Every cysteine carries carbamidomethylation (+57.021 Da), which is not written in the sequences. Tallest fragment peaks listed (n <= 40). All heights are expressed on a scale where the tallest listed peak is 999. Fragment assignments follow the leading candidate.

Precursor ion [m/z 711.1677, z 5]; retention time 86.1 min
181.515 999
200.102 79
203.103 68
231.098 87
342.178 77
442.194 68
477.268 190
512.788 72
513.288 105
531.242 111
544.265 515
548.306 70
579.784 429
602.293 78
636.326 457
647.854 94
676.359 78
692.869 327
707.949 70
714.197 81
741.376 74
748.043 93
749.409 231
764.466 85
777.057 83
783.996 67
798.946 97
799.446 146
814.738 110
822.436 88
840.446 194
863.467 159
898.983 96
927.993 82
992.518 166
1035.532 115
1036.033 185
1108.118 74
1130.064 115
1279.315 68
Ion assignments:
200.10 → AQ internal
203.10 → a2
231.10 → b2
342.18 → AAQA internal
531.24 → b6
544.27 → y12++
579.78 → y13++
636.33 → y14++
692.87 → y15++
741.38 → b8
749.41 → y16++
777.06 → y25+++
798.95 → y17++
799.45 → y17++ M+1
822.44 → b9-H2O
840.45 → b9
863.47 → y18++
898.98 → y19++
1035.53 → y22++
1036.03 → y22++ M+1
Putative IDs:
1) TEAGATPLVLAAQAGMSDAAEVLLLAGADREAAGAGGR - probable, 90%
Molecular formula: C149H251N45O53S; Calculated monoisotopic mass: 3550.8050 Da; Matched intensity: 57%; Bonds covered: 14 of 37; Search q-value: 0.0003; Species: Chlamydomonas reinhardtii

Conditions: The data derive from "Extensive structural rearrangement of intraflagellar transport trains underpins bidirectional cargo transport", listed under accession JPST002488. Sample species: Chlamydomonas reinhardtii. The sample: strain: CC-4422 (dhc1b-3, mt+); genotype: dhc1b-3 temperature-sensitive dynein-2 heavy chain mutant; material: cilia; treatment: 34 °C for 10 hours, in situ DSSO cross-linking; medium: Tris-acetate-phosphate (TAP); extract: DSSO cross-linked peptides, size exclusion chromatography fraction; fraction: SEC B2. Protease: trypsin. The measurements were made on Orbitrap Eclipse.